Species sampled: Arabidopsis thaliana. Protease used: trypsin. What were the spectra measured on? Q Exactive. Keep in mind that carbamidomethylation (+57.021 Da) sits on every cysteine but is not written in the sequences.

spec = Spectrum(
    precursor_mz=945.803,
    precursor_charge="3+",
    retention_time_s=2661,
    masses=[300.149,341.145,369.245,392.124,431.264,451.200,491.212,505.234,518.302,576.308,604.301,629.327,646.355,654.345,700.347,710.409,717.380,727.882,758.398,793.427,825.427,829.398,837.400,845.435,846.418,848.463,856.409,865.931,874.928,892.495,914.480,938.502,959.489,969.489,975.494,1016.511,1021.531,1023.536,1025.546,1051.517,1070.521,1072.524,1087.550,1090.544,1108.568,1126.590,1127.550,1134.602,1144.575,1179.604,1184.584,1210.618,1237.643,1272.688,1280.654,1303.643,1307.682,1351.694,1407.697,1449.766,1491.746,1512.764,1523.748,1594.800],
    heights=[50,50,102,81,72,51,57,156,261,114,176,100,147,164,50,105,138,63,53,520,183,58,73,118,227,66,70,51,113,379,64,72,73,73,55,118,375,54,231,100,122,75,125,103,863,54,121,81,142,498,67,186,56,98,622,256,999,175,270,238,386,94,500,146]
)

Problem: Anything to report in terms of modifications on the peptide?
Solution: Yes, modified as follows: deamidation on N14.

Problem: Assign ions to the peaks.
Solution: 431.264: y5, 518.302: y6 +S, 646.355: y7 +Q, 793.427: y8 +F, 892.495: y9 +V, 1021.531: y10 +E, 1108.568: y11 +S, 1179.604: y12 +A, 1280.654: y13 +T, 1351.694: y14 +A, 1523.748: y16 +N[+0.9840]G, 1594.800: y17 +A, 846.418: y18²⁺ +P, 874.928: y19²⁺ +G, 505.234: b4, 604.301: b5 +V, 717.380: b6 +L, 845.435: b7 +Q, 959.489: b8 +N, 1016.511: b9 +G, 1087.550: b10 +A, 1144.575: b11 +G, 629.327: y7-NH3, 1090.544: y11-H2O, 865.931: y19-H2O²⁺, 1070.521: b10-NH3, 1127.550: b11-NH3, 576.308: a5, 341.145: int(GPAN[+0.9840])

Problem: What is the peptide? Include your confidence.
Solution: LFEDVLQNGAGPAN[+0.9840]GATASEVFQSLGGGK (confidence 0.95)

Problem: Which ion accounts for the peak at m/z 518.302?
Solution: At m/z 518.302 the ion is y6, which denotes the last 6 residues (SLGGGK), charge 1+.

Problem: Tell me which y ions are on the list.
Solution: y5, y6, y7, y8, y9, y10, y11, y12, y13, y14, y16, y17, y18 and y19.